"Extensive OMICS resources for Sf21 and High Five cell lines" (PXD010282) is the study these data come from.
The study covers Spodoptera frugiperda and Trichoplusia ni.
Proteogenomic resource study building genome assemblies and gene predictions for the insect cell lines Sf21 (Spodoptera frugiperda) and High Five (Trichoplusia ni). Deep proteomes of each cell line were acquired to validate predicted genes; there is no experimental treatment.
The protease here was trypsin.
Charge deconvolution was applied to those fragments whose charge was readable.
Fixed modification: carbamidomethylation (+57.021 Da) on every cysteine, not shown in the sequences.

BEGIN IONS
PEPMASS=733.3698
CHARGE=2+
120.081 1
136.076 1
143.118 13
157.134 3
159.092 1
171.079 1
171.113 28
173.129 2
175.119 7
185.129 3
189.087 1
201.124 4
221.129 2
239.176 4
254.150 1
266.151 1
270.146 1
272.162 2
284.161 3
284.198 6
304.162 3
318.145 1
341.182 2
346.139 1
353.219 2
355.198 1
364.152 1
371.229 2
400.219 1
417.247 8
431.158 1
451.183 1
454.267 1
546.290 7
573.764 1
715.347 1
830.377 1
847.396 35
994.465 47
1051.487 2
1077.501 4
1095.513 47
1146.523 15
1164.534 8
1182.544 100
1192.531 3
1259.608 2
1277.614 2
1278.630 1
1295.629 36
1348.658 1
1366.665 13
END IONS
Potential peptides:
1) VALSTFDWELER, very high
Modified residues: none
Chemical formula: C67H100N16O21
Calculated monoisotopic mass: 1464.7249 Da
Precursor mass error: +0.1 ppm
Organism: Trichoplusia ni
Precursor neutral mass: 1464.725 Da
Ions assigned: 175.12 y1 | 304.16 y2 | 417.25 y3 | 546.29 y4 | 847.40 y6 | 994.47 y7 | 1095.51 y8 | 1182.54 y9 | 1295.63 y10 | 1366.67 y11 | 171.11 b2 | 284.20 b3 | 371.23 b4 | 400.22 y3-NH3 | 715.35 y5-NH3 | 830.38 y6-NH3 | 1077.50 y8-H2O | 1164.53 y9-H2O | 1277.61 y10-H2O | 1348.66 y11-H2O | 353.22 b4-H2O | 454.27 b5-H2O | 143.12 a2 | 157.13 int AL-CO | 173.13 int LS-CO | 185.13 int AL | 189.09 int ST | 201.12 int LS | 254.15 int ALS-H2O | 272.16 int ALS | 346.14 int TFD-H2O | 364.15 int TFD | 431.16 int DWE | 451.18 int STFD | 120.08 F immonium | 159.09 W immonium